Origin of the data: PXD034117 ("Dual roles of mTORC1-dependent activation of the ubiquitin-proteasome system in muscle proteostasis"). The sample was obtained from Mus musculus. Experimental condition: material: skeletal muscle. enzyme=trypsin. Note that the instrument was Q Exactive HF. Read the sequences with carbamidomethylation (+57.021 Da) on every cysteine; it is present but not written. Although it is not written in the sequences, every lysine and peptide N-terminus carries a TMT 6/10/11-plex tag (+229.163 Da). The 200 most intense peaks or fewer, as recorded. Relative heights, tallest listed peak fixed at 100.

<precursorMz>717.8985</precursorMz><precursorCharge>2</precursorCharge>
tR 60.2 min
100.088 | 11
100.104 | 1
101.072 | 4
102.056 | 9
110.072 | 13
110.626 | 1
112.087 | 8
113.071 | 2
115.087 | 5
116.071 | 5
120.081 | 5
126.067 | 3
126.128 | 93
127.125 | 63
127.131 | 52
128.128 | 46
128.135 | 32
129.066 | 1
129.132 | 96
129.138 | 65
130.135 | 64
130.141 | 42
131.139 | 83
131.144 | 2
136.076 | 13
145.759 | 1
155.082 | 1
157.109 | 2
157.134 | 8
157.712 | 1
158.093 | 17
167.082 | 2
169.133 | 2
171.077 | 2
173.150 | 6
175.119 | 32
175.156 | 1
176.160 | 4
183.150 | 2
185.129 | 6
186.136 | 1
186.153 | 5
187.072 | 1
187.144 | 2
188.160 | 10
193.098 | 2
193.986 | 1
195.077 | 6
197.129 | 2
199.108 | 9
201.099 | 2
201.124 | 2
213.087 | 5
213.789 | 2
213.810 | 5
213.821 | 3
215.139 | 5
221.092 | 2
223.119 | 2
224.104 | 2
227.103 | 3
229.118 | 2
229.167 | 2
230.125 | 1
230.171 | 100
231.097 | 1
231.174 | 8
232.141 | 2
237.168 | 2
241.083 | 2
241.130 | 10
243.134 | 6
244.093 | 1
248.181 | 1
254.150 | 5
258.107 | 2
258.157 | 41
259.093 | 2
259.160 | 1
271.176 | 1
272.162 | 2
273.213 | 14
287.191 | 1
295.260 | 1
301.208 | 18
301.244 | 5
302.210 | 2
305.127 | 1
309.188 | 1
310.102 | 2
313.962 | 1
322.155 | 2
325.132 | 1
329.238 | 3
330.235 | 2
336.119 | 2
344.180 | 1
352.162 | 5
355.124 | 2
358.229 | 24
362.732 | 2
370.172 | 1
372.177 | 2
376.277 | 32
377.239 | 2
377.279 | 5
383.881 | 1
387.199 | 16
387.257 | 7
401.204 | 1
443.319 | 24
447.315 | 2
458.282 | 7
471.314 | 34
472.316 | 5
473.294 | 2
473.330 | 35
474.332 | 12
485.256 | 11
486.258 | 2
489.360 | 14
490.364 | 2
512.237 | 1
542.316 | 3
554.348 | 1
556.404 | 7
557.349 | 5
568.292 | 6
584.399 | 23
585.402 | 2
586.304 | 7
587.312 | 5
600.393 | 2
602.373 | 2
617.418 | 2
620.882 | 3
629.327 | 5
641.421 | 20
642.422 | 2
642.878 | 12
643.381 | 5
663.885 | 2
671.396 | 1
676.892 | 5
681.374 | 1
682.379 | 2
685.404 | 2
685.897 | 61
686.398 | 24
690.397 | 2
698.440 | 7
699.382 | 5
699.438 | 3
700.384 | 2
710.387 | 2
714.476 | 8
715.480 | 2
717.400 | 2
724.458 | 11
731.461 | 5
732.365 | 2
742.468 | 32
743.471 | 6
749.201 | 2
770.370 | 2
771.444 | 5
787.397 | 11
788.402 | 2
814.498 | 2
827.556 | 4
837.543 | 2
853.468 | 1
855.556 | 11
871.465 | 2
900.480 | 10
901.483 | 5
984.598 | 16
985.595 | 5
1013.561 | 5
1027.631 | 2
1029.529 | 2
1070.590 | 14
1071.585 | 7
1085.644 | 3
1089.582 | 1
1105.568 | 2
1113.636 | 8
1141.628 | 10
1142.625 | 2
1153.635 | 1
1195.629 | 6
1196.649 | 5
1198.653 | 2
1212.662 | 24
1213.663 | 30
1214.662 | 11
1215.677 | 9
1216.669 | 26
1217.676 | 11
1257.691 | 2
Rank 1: AGLLGTLEEM(ox)R 99%
Modified residues: oxidation on M10
Explained intensity: 68%
Backbone bonds with an ion: 10 of 10
Order not fixed by the main ion series: none
Peak annotations:
175.119	y1
322.155	y2
301.208	b1
358.229	b2
471.314	b3
584.399	b4
641.421	b5
742.468	b6
855.556	b7
984.598	b8
1113.636	b9
157.109	y1-H2O
158.093	y1-NH3
258.157	y2-CH4SO
305.127	y2-NH3
387.199	y3-CH4SO
629.327	y5-CH4SO
787.397	y7-CH4SO
900.480	y8-CH4SO
1013.561	y9-CH4SO
1070.590	y10-CH4SO
724.458	b6-H2O
837.543	b7-H2O
273.213	a1
330.235	a2
443.319	a3
556.404	a4
714.476	a6
827.556	a7
1085.644	a9
685.897	precursor-CH4SO(2+)
254.150	int LGT-H2O
272.162	int LGT
344.180	int TLE
372.177	int LEE
401.204	int GTLE
102.056	Imm-E
112.087	Imm-R-NH3
230.171	cleaved tag
126.128	reporter ion
127.125	reporter ion
127.131	reporter ion
128.128	reporter ion
128.135	reporter ion
129.132	reporter ion
129.138	reporter ion
130.135	reporter ion
130.141	reporter ion
131.139	reporter ion
131.144	reporter ion
231.174	cleaved tag 13C
259.160	y2-CH4SO 13C
302.210	b1 13C
472.316	b3 13C
585.402	b4 13C
642.422	b5 13C
686.398	precursor-CH4SO(2+) 13C
715.480	a6 13C
743.471	b6 13C
788.402	y7-CH4SO 13C
901.483	y8-CH4SO 13C
985.595	b8 13C
1071.585	y10-CH4SO 13C